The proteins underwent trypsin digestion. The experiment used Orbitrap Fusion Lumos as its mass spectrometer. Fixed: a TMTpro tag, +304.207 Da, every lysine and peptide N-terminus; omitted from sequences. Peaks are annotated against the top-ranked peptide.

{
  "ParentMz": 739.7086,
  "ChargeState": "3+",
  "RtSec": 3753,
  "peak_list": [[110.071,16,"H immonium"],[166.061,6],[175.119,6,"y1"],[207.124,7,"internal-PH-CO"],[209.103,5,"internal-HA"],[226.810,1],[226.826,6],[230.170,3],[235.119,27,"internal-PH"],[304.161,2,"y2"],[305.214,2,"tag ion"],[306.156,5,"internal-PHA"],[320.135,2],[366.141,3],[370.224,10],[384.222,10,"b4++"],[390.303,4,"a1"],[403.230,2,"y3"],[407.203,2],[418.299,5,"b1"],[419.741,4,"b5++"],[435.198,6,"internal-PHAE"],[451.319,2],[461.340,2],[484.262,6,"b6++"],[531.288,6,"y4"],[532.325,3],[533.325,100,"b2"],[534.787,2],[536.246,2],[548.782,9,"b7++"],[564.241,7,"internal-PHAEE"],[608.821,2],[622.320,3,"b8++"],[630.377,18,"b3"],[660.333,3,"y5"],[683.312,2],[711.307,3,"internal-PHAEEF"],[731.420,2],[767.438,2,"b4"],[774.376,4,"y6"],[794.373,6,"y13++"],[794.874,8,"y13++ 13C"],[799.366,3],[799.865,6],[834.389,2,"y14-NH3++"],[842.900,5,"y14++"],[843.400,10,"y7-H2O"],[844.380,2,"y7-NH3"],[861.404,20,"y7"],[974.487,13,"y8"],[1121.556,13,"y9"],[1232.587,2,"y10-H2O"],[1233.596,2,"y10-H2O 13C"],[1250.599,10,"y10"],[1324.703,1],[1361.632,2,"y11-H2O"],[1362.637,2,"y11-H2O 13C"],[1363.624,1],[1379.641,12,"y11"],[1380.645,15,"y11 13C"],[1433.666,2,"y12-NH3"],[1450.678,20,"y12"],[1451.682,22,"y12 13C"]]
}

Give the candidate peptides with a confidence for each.
#1 IDPHAEEFLSNEQVER - 0.99

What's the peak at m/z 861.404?
The annotation at m/z 861.404 is y7, which stands for the last 7 residues (SNEQVER), charge 1+.

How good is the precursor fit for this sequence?
Calculation gives m/z 739.7084, hence an error of +0.3 ppm.